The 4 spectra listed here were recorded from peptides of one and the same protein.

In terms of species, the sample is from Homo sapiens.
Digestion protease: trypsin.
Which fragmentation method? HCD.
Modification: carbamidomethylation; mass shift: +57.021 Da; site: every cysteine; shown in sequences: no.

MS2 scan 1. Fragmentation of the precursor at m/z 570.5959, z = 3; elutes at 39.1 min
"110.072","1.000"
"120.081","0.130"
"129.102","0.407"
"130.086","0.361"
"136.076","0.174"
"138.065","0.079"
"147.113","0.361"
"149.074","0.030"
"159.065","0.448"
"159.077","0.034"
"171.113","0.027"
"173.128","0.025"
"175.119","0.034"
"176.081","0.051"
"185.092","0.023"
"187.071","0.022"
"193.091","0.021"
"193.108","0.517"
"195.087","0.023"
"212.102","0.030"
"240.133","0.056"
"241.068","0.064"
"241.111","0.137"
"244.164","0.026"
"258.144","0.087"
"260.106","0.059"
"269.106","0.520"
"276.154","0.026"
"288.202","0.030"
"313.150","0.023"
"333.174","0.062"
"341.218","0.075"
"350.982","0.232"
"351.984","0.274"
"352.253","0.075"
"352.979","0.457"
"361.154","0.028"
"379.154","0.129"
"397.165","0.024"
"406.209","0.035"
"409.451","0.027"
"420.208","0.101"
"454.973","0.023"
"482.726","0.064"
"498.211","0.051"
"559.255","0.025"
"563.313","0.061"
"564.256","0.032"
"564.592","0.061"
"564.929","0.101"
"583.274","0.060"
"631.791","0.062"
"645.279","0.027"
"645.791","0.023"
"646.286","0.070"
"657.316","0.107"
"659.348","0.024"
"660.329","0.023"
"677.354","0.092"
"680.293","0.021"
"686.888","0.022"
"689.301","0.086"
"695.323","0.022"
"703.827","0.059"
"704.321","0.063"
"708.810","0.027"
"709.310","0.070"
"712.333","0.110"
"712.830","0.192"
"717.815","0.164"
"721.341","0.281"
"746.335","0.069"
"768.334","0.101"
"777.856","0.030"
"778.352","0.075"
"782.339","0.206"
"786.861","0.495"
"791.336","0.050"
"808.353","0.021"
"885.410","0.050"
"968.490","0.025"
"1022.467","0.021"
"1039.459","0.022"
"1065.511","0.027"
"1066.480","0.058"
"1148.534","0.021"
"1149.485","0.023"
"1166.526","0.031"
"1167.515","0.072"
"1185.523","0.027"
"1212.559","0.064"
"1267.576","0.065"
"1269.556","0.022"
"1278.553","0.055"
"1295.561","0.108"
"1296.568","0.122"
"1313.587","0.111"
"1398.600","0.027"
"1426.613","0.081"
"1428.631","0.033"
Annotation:
m/z 110.072: H immonium
m/z 120.081: F immonium
m/z 129.102: y1-18
m/z 130.086: y1-17
m/z 136.076: Y immonium
m/z 147.113: y1
m/z 159.077: int. GE-28
m/z 187.071: int. GE
m/z 241.111: a2
m/z 258.144: y2-18
m/z 260.106: int. MQ
m/z 269.106: b2
m/z 276.154: y2
m/z 333.174: y3
m/z 361.154: int. MQT
m/z 379.154: b3-18
m/z 397.165: b3
m/z 420.208: y4
m/z 482.726: b7^2
m/z 498.211: b4
m/z 564.256: b8^2
m/z 564.592: precursor-18^3
m/z 564.929: precursor-17^3
m/z 583.274: y5
m/z 645.279: b5
m/z 645.791: b9^2
m/z 657.316: y10^2
m/z 680.293: b10-18^2
m/z 689.301: b10^2
m/z 708.810: b11-18^2
m/z 709.310: b11-17^2
m/z 712.333: y11-18^2
m/z 712.830: y11-17^2
m/z 717.815: b11^2
m/z 721.341: y11^2
m/z 746.335: y6
m/z 777.856: y12-18^2
m/z 778.352: y12-17^2
m/z 782.339: b12^2
m/z 786.861: y12^2
m/z 808.353: b6
m/z 885.410: y7-17
m/z 1065.511: y8
m/z 1212.559: y9
Putative IDs:
1) HMQTFYRYYSGEK, 0.99

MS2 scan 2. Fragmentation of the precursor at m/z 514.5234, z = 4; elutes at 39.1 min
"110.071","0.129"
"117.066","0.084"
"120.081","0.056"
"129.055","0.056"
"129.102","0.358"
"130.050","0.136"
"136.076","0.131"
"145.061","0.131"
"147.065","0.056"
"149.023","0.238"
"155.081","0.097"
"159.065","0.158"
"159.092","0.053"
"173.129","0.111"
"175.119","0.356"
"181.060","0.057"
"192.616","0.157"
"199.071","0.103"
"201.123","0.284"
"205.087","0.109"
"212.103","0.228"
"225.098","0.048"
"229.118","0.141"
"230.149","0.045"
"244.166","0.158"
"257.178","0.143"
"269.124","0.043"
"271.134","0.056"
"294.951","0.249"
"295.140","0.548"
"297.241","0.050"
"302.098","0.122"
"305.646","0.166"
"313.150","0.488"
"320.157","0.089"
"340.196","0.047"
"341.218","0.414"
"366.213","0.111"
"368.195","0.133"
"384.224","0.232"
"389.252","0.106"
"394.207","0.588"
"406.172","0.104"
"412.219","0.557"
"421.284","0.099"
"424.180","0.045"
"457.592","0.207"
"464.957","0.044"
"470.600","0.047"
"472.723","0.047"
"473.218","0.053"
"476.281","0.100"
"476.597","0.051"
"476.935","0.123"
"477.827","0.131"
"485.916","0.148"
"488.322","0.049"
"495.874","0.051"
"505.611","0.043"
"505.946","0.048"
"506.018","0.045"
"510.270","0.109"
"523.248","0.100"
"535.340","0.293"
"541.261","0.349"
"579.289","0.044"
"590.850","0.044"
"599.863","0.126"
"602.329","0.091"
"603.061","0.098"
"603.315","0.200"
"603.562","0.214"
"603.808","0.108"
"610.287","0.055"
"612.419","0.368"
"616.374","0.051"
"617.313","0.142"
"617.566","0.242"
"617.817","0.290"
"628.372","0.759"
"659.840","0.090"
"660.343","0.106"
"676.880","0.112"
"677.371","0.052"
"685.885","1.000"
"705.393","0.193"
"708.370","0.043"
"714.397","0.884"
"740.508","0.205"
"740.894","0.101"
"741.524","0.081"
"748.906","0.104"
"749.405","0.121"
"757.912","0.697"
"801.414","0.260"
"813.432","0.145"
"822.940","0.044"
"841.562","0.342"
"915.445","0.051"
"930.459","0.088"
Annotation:
m/z 117.066: int. SG-28
m/z 145.061: int. SG
m/z 155.081: b2
m/z 173.129: int. TV-28
m/z 175.119: y1
m/z 201.123: int. TV
m/z 212.103: b3
m/z 229.118: int. VE
m/z 230.149: int. TK
m/z 257.178: y4^2
m/z 295.140: b4-18
m/z 302.098: int. N[+0.9840]GE
m/z 313.150: b4
m/z 384.224: a5
m/z 394.207: b5-18
m/z 412.219: b5
m/z 421.284: y7^2
m/z 457.592: y12^3
m/z 476.597: y13^3
m/z 477.827: y8^2
m/z 505.611: y14^3
m/z 505.946: y14^3 isotope
m/z 510.270: precursor-17^4
m/z 523.248: b6-18
m/z 535.340: y9^2
m/z 541.261: b6
m/z 590.850: y10-18^2
m/z 599.863: y10^2
m/z 610.287: b7-18
m/z 612.419: y5
m/z 628.372: y11^2
m/z 676.880: y12-18^2
m/z 677.371: y12-17^2
m/z 685.885: y12^2
m/z 705.393: y13-18^2
m/z 714.397: y13^2
m/z 740.508: y6
m/z 748.906: y14-18^2
m/z 749.405: y14-17^2
m/z 757.912: y14^2
m/z 813.432: y15-18^2
m/z 841.562: y7
Putative IDs:
1) PGGTVESGN[+0.9840]GEDLTKVPLKR, 0.99

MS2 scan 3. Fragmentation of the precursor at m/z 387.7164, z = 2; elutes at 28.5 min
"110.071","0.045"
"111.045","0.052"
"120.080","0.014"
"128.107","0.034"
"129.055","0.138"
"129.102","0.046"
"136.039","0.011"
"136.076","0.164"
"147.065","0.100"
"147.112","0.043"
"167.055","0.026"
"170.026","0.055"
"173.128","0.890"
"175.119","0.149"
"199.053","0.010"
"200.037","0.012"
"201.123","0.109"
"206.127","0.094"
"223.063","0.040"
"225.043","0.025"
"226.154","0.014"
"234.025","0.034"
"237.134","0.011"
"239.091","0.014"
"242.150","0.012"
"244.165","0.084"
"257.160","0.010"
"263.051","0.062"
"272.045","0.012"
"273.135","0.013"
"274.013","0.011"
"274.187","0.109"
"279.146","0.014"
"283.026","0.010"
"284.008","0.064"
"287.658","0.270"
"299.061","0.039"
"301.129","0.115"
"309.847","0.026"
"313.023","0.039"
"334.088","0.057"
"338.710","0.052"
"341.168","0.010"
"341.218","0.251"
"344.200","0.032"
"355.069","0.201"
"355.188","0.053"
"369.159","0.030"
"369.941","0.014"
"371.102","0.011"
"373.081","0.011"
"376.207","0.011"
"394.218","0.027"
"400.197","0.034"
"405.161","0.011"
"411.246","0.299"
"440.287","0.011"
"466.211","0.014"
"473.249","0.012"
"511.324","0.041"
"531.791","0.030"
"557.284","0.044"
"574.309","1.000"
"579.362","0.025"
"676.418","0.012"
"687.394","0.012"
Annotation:
m/z 110.071: H immonium
m/z 136.076: Y immonium
m/z 173.128: a2
m/z 175.119: y1
m/z 201.123: b2
m/z 237.134: int. HV
m/z 257.160: y2-17
m/z 273.135: int. YH-28
m/z 274.187: y2
m/z 279.146: y4-17^2
m/z 287.658: y4^2
m/z 301.129: int. YH
m/z 344.200: y5^2
m/z 394.218: y3-17
m/z 400.197: int. YHV
m/z 411.246: y3
m/z 557.284: y4-17
m/z 574.309: y4
m/z 687.394: y5
Putative IDs:
1) SIYHVR, 0.98

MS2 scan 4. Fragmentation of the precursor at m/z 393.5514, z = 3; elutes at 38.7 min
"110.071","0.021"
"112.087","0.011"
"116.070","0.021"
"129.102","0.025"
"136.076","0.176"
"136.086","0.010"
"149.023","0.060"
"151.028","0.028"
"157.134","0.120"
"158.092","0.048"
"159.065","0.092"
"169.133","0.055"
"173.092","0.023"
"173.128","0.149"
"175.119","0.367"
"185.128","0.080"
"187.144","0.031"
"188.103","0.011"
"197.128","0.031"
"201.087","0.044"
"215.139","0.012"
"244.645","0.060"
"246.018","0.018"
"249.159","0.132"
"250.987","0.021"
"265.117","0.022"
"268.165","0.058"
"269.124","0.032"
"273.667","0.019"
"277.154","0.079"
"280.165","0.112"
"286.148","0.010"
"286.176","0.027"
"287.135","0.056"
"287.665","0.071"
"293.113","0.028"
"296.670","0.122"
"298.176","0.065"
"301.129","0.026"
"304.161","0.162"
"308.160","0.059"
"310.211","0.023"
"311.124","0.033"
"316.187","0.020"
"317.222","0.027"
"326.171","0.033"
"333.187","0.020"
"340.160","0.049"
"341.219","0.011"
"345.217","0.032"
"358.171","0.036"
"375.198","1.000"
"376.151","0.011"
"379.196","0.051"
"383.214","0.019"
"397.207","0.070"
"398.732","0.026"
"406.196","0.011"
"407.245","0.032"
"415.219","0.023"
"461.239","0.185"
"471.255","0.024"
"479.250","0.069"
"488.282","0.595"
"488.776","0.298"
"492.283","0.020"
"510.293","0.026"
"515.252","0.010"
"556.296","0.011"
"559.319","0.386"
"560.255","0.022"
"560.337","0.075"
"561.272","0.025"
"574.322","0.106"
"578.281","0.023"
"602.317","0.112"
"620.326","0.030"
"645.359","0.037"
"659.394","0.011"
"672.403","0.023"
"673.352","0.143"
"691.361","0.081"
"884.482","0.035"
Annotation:
m/z 112.087: R-17 immonium
m/z 136.076: Y immonium
m/z 157.134: int. LA-28
m/z 158.092: y1-17
m/z 173.092: int. AE-28
m/z 175.119: y1
m/z 185.128: int. LA
m/z 187.144: int. TL-28
m/z 188.103: y3^2
m/z 197.128: int. TL-18
m/z 201.087: int. AE
m/z 215.139: int. TL
m/z 244.645: y4^2
m/z 249.159: a2
m/z 265.117: int. YE-28
m/z 268.165: int. TLA-18
m/z 277.154: b2
m/z 280.165: y5^2
m/z 286.148: y2-18
m/z 286.176: int. TLA
m/z 287.135: y2-17
m/z 293.113: int. YE
m/z 304.161: y2
m/z 358.171: y3-17
m/z 375.198: y3
m/z 406.196: b3
m/z 415.219: int. ETLA
m/z 471.255: y4-17
m/z 488.282: y4
m/z 559.319: y5
m/z 602.317: b5-18
m/z 620.326: b5
m/z 672.403: y6
m/z 673.352: b6-18
m/z 691.361: b6
m/z 884.482: y8-18
Putative IDs:
1) IYETLALAER, 0.99

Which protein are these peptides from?
Lariat debranching enzyme (DBR1, Q9UK59).

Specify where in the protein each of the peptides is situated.
IYETLALAER (16-25), HMQTFYRYYSGEK (60-72), SIYHVR (149-154), PGGTVESGNGEDLTKVPLKR (493-512).

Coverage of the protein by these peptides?
That is 49 of 544 residues, so 9%.